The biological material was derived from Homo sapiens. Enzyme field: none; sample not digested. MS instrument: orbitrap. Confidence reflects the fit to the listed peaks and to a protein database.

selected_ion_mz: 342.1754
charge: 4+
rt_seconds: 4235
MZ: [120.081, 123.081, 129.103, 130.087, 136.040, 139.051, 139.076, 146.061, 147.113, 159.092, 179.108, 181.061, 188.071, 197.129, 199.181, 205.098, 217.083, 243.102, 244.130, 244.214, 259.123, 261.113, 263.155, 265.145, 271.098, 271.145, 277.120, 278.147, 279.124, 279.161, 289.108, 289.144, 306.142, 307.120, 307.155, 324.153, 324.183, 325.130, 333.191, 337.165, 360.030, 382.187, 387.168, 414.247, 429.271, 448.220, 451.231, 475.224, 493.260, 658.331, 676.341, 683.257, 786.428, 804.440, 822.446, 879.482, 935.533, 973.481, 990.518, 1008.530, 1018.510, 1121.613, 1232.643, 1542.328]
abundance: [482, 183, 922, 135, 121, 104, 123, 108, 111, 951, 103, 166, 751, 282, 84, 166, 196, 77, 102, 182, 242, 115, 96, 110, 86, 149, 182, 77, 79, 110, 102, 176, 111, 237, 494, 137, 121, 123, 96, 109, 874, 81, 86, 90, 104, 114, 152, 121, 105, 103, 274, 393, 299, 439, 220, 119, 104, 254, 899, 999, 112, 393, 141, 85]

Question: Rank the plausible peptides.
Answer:
- DEIERKFDKW: secure

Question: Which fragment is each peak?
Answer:
  120.081 imm(F)
  159.092 imm(W)
  205.098 y1
  217.083 a2
  289.144 y4-H2O(2+)
  333.191 y2
  414.247 internal-ERK
  448.220 y3
  451.231 b7-NH3(2+)
  879.482 y6
  990.518 y7-H2O
  1008.530 y7
  1121.613 y8
  1232.643 y9-H2O

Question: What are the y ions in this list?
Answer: y1, y2, y3, y6, y7 and y8.

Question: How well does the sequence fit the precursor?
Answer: m/z (calc) = 342.1754; error = 0.0 ppm.

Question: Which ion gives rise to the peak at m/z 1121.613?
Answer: You are looking at y8 at m/z 1121.613, which corresponds to the last 8 residues (IERKFDKW), charge 1+.